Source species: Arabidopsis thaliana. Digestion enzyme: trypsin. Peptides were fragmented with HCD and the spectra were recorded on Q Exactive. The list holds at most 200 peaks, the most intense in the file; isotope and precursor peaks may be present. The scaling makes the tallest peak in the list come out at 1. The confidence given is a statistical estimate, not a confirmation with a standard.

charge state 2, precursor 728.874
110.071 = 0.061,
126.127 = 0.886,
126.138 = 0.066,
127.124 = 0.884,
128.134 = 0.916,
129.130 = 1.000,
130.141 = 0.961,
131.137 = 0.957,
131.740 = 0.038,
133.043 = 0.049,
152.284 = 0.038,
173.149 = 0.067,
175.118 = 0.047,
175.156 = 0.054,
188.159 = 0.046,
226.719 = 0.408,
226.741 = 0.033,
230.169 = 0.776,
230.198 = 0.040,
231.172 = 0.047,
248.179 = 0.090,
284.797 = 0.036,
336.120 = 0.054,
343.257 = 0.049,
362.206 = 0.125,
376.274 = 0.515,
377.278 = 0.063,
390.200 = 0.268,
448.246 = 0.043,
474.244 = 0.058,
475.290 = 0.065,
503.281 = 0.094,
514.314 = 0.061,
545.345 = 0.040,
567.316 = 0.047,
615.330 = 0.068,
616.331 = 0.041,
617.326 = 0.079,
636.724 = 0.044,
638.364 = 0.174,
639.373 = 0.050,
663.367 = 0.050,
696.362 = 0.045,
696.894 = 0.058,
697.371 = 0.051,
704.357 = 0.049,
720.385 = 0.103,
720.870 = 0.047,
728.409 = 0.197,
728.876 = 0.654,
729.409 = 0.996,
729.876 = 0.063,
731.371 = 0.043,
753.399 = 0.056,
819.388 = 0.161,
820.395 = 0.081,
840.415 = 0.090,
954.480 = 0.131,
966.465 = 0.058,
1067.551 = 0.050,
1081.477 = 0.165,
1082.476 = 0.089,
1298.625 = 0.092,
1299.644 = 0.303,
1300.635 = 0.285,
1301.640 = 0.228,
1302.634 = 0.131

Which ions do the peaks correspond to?
mz,ion
126.13,reporter ion
127.12,reporter ion
128.13,reporter ion
129.13,reporter ion
130.14,reporter ion
131.14,reporter ion
133.04,immonium C(cam)
230.17,intact tag
231.17,intact tag 13C
362.21,a1
376.27,y1
377.28,y1 13C
390.20,b1
475.29,a2
503.28,b2
617.33,b3
638.36,y3
639.37,y3 13C
704.36,b4
728.88,p++
753.40,y4
819.39,b5
820.40,b5 13C
840.42,y5
954.48,y6
966.47,b6
1067.55,y7
1081.48,b7
1082.48,b7 13C

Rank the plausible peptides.
[+229.1629]-C[+57.0215]INSDFDK[+229.1629] (confidence 99%)